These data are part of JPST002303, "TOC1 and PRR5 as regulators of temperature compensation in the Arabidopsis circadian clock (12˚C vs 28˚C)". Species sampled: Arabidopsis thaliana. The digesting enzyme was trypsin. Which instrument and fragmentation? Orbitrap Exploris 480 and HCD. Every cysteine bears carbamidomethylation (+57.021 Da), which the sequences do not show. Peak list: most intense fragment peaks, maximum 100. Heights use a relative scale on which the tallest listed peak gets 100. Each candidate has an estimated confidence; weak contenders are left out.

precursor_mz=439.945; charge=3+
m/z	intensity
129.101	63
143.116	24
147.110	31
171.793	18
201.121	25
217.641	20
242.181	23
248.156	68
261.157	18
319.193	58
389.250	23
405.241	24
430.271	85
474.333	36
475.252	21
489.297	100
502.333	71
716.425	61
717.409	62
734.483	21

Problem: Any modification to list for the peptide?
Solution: No, there is none to report.

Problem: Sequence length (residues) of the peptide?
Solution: A total of 12 residues.

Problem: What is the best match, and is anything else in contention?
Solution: KLFLVDLGLATK [0.99]

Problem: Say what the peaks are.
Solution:
* 147.110 = y1+
* 248.156 = y2+
* 319.193 = y3+
* 489.297 = y5+
* 717.409 = y7+
* 242.181 = b2+
* 389.250 = b3+
* 502.333 = b4+
* 716.425 = b6+
* 129.101 = y1-H2O+
* 261.157 = LF internal
* 475.252 = FLVD internal

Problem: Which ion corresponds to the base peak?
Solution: m/z: 489.297 | Ion: y5+ | Description: the last 5 residues (GLATK), charge 1+

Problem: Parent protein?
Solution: non-specific serine/threonine protein kinase (AT9943_LOCUS10940, A0A7G2EPX0), residues 457 to 468 (not unique: other genes encoding it, 1).

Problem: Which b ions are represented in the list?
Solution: b2, b3, b4 and b6.